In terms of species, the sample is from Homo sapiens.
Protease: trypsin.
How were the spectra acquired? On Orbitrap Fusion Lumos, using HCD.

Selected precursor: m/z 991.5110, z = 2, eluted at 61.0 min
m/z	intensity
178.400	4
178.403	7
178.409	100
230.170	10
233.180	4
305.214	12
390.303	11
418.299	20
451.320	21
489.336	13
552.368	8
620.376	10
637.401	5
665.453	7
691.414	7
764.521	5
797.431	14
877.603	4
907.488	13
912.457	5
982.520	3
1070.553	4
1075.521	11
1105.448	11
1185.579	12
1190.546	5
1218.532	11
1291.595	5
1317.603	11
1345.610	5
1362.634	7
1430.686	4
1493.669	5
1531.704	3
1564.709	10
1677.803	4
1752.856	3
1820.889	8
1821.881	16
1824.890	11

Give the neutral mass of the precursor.
1981.007 Da, i.e. (m/z − 1.00728) × 2.

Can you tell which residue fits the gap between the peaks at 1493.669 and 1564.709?
The residue mass of alanine (A) is 71.037, which matches the gap of 71.040.

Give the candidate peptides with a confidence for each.
(tmtpro)-IAMATDYDC(cam)WK(tmtpro)
Reliability: 90%

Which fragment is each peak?
ion	m/z
y1	451.32
b1	418.30
y3	797.43
b2	489.34
b6	907.49
whole tag	305.21
b8	1185.58
a1	390.30
y5	1075.52
b3	620.38
y10	1564.71
y8	1362.63
b4	691.41
y4	912.46
y6	1190.55
y7	1291.60
y2	637.40
b9	1345.61
y9	1493.67
b7	1070.55

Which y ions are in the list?
y1, y2, y3, y4, y5, y6, y7, y8, y9 and y10.

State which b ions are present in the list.
b1, b2, b3, b4, b6, b7, b8 and b9.

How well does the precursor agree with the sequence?
The mass error is +7.1 ppm, as the calculated m/z is 991.5040.